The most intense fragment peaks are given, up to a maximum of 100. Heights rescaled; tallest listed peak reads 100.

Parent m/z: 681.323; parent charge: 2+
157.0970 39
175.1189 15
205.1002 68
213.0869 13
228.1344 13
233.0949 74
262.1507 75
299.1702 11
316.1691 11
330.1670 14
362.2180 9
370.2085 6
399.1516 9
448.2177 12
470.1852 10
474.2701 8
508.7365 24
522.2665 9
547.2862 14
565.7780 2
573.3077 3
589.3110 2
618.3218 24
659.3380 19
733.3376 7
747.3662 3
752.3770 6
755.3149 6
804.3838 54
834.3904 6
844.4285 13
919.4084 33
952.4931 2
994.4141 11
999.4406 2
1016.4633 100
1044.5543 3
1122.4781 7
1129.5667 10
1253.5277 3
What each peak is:
* 175.1189 = y1 +R
* 262.1507 = y2 +S
* 448.2177 = y4 +AD
* 547.2862 = y5 +V
* 618.3218 = y6 +A
* 747.3662 = y7 +E
* 804.3838 = y8 +G
* 919.4084 = y9 +D
* 1016.4633 = y10 +P
* 508.7365 = y10^2
* 233.0949 = b2 +TM
* 999.4406 = y10-NH3
* 205.1002 = a2
* 213.0869 = int(PD)
* 399.1516 = int(PDGE)
* 470.1852 = int(PDGEA)
Ranked matches:
#1 TMLPDGEAVADSR (0.99)
Modifications: none
Neutral mass: 1360.631 Da
Peptide ends: one end was not made by the enzyme
Stretches of unproven order: T1-M2, A10-D11

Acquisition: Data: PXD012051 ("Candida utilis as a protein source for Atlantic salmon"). Source organism: Salmo salar. Conditions of this sample: material: blood plasma. Digested with trypsin. Acquired on Q Exactive.